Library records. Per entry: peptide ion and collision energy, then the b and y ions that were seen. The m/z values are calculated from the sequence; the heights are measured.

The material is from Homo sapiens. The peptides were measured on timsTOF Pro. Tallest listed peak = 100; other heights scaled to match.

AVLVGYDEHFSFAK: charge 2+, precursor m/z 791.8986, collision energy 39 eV
284.197 100 b3
365.218 35 y3
383.265 26 b4
440.287 37 b5
452.250 64 y4
599.319 47 y5
718.377 20 b7
736.378 11 y6
847.420 22 b8
865.420 23 y7
980.447 19 y8
1143.510 6 y9
1200.532 31 y10
1218.579 31 b11
1299.600 22 y11
1412.684 5 y12

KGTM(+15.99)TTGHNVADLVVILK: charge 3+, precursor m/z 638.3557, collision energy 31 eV
260.197 36 y2
287.171 12 b3
373.281 58 y3
415.695 86 b8^2
472.349 27 y4
472.716 100 b9^2
522.251 28 b10^2
535.254 33 b5
557.769 32 b11^2
571.418 5 y5
610.872 20 y11^2
615.283 66 b12^2
639.382 5 y12^2
671.825 29 b13^2
684.502 17 y6
693.324 49 b7
721.359 31 b14^2
770.893 13 b15^2
799.529 16 y7
827.435 32 b16^2
830.383 14 b8
864.472 33 y16^2
870.566 34 y8
892.982 17 y17^2
969.634 5 y9
1083.677 11 y10
1114.531 9 b11

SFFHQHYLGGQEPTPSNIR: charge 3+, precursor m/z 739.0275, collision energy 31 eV
235.108 40 b2
392.680 55 b6^2
392.719 58 y7^2
402.246 33 y3
474.212 26 b7^2
489.278 26 y4
519.235 27 b4
521.270 45 y9^2
530.754 41 b8^2
559.264 43 b9^2
586.331 61 y5
587.775 44 b10^2
634.833 50 y12^2
647.294 29 b5
651.804 96 b11^2
687.378 25 y6
716.326 100 b12^2
764.852 16 b13^2
784.353 29 b6
784.431 51 y7
784.894 12 y14^2
815.376 16 b14^2
848.924 22 y15^2
913.474 35 y8
917.453 33 y16^2
947.416 26 b7
964.440 16 b17^2
990.987 20 y17^2
1060.500 13 b8
1064.522 20 y18^2
1098.554 13 y10
1117.521 20 b9
1155.575 14 y11
1174.543 28 b10
1268.659 11 y12
1302.601 6 b11
1431.644 5 b12

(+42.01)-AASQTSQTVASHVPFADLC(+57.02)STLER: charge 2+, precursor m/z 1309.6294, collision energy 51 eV
501.230 14 b5
518.293 30 y4
605.325 20 y5
716.321 51 b7
765.356 25 y6
817.369 18 b8
878.440 31 y7
987.474 27 b10
993.467 25 y8
1211.565 15 b12
1308.625 27 y11
1310.634 100 b13
1407.694 14 y12

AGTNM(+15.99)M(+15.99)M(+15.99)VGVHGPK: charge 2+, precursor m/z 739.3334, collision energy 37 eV
244.166 100 y2
301.187 72 y3
438.246 61 y4
491.192 53 b5
594.336 62 y6
638.227 77 b6
693.404 44 y7
785.263 64 b7
840.440 54 y8
884.331 53 b8
987.475 52 y9

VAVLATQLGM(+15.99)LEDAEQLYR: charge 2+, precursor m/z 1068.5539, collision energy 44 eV
338.182 93 y2
454.302 79 b5
579.325 100 y4
683.409 79 b7
708.367 67 y5
779.405 17 y6
796.493 41 b8
853.514 43 b9
1023.474 36 y8
1136.558 80 y9
1242.676 34 b12
1340.615 46 y11

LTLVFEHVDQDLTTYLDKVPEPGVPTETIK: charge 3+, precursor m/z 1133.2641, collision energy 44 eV
490.287 38 y4
574.360 42 b5
633.851 41 y12^2
649.325 57 b11^2
688.388 43 y6
697.898 34 y13^2
703.403 43 b6
755.412 46 y14^2
939.530 8 b8
941.530 54 y9
1002.502 23 b17^2
1066.549 58 b18^2
1116.083 100 b19^2
1164.610 15 b20^2
1167.626 27 y11
1229.131 30 b21^2
1230.131 41 y22^2
1297.642 18 b11
1348.195 48 y24^2
1355.702 70 b24^2
1404.229 43 b25^2

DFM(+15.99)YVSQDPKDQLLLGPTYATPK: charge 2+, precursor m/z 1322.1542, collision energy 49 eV
345.213 100 y3
410.138 65 b3
416.250 28 y4
573.201 22 b4
579.314 53 y5
672.270 91 b5
777.414 62 y7
834.436 72 y8
887.360 61 b7
947.520 38 y9
1002.387 32 b8
1060.604 51 y10
1641.921 46 y15

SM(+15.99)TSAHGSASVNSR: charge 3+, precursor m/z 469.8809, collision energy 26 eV
235.075 31 b2
336.122 28 b3
376.194 65 y3
457.726 57 y9^2
475.262 14 y4
493.244 41 y10^2
494.192 24 b5
516.724 44 b11^2
536.760 22 y11^2
562.294 69 y5
587.284 57 y12^2
617.262 31 b13^2
633.331 29 y6
660.802 33 y13^2
688.272 20 b7
720.363 72 y7
777.385 100 y8
914.444 31 y9
933.373 53 b10
1032.442 23 b11

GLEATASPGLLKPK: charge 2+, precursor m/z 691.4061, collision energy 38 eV
244.166 47 y2
300.155 40 b3
371.193 62 b4
372.261 30 y3
472.240 34 b5
485.345 20 y4
543.277 21 b6
598.429 26 y5
630.309 30 b7
655.450 6 y6
727.362 6 b8
752.503 100 y7
839.535 34 y8
910.572 17 y9
1010.552 28 b11
1011.620 32 y10
1082.657 14 y11
1211.699 34 y12